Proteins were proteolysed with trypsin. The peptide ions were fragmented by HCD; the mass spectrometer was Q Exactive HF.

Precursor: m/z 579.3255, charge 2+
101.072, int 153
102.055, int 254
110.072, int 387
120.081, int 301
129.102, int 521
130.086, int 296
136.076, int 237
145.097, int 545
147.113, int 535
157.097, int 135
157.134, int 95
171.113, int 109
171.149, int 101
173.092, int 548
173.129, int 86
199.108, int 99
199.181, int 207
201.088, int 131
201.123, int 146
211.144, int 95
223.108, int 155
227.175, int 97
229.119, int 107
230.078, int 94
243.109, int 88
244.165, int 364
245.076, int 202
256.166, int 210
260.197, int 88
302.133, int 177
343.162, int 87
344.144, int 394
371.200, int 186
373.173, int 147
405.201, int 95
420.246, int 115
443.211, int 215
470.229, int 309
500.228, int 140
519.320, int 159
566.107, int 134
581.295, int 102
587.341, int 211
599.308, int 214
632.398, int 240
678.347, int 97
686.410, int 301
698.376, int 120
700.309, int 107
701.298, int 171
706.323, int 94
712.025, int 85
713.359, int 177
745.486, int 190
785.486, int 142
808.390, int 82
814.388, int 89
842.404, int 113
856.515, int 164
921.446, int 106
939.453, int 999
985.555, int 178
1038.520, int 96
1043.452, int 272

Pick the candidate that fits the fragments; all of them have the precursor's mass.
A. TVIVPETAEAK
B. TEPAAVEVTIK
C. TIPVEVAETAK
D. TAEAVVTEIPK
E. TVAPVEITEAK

It's D: TAEAVVTEIPK. How many b and y ions does each candidate match? 2 for A, 3 for B, 1 for C, 10 for D and 2 for E.

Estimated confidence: high
Peak assignments: 102.055 (immonium E) | 129.102 (y1-H2O) | 130.086 (y1-NH3) | 145.097 (a2) | 147.113 (y1) | 173.092 (b2) | 244.165 (y2) | 302.133 (b3) | 373.173 (b4) | 420.246 (y8-NH3(2+)) | 587.341 (y5) | 686.410 (y6) | 785.486 (y7) | 856.515 (y8) | 985.555 (y9)